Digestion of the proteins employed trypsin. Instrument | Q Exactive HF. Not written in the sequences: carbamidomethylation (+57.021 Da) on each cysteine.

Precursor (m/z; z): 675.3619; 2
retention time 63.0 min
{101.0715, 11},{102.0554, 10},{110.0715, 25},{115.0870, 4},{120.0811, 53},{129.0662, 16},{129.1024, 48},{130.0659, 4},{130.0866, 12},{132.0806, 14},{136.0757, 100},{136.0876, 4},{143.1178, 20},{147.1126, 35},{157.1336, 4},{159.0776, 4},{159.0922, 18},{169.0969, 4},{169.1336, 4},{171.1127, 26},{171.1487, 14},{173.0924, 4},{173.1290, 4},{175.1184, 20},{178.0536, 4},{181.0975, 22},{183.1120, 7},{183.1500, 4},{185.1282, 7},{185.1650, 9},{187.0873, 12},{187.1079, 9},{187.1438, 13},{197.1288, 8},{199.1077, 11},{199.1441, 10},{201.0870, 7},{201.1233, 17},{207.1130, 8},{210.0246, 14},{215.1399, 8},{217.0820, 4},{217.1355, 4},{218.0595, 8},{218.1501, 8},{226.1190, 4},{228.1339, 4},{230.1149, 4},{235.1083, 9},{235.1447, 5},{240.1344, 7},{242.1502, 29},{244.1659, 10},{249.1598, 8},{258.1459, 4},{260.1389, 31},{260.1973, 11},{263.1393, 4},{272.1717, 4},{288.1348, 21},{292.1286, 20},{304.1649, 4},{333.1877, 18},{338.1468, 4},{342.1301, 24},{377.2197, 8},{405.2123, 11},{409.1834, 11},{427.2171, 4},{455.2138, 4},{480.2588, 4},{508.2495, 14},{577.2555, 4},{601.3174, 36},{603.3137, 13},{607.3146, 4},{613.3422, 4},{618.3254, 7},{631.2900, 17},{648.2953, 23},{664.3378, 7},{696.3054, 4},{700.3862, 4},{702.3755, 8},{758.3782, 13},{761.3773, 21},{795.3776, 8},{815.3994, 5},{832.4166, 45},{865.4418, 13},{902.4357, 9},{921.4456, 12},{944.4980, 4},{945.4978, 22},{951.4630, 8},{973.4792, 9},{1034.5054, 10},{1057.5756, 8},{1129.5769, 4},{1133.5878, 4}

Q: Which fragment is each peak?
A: y_1 at 175.1184, y_3 at 333.1877, y_5 at 577.2555, y_6 at 648.2953, y_7 at 761.3773, y_8 at 832.4166, y_9 at 945.4978, b_2 at 171.1127, b_3 at 242.1502, b_4 at 405.2123, a_2 at 143.1178, a_4 at 377.2197, immonium E at 102.0554, immonium Y at 136.0757

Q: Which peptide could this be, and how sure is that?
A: GLAYIAIAEDGTR
Estimated probability: 90%

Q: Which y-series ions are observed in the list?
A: y1, y3, y5, y6, y7, y8 and y9.

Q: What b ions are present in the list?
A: b2, b3 and b4.

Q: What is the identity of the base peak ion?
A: The ion immonium Y gives the peak at m/z 136.0757; it corresponds to the immonium ion of tyrosine.

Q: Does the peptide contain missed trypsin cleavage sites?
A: There are none.